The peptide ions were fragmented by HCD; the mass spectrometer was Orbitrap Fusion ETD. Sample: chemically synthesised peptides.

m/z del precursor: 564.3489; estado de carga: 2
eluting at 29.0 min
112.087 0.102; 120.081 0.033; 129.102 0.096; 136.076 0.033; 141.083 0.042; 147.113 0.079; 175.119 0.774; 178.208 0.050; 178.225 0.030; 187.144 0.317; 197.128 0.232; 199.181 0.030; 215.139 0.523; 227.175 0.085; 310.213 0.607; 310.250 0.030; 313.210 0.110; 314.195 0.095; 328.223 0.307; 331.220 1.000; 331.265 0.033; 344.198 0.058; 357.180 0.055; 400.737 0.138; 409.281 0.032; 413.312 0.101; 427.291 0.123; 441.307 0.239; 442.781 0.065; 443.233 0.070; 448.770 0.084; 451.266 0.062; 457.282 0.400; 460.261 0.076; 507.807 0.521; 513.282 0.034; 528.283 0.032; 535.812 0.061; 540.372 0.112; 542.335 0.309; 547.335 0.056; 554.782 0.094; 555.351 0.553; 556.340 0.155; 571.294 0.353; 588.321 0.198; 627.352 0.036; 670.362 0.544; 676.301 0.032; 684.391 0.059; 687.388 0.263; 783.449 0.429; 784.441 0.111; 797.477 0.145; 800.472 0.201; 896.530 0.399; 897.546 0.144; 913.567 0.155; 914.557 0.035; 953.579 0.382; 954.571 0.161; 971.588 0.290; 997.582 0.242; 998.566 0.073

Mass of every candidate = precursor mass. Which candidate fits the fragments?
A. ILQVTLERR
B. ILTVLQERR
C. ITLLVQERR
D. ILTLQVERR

C

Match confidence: very strong, 99%
Peaks accounted for: 112.087 is R-17 immonium; 175.119 is y1; 187.144 is a2; 197.128 is b2-18; 199.181 is int LL-28; 215.139 is b2; 227.175 is int LL; 310.213 is b3-18; 313.210 is y2-18; 314.195 is y2-17; 328.223 is b3; 331.220 is y2; 344.198 is y5(2+); 357.180 is int VQE; 400.737 is y6(2+); 413.312 is a4; 427.291 is int TLLV; 441.307 is b4; 443.233 is y3-17; 448.770 is y7-17(2+); 457.282 is y7(2+); 460.261 is y3; 507.807 is y8(2+); 513.282 is int VQER; 540.372 is b5; 571.294 is y4-17; 588.321 is y4; 670.362 is y5-17; 687.388 is y5; 783.449 is y6-17; 784.441 is y6-17 13C; 797.477 is b7; 800.472 is y6; 896.530 is y7-17; 897.546 is y7-17 13C; 913.567 is y7; 914.557 is y7 13C; 953.579 is b8; 954.571 is b8 13C; 997.582 is y8-17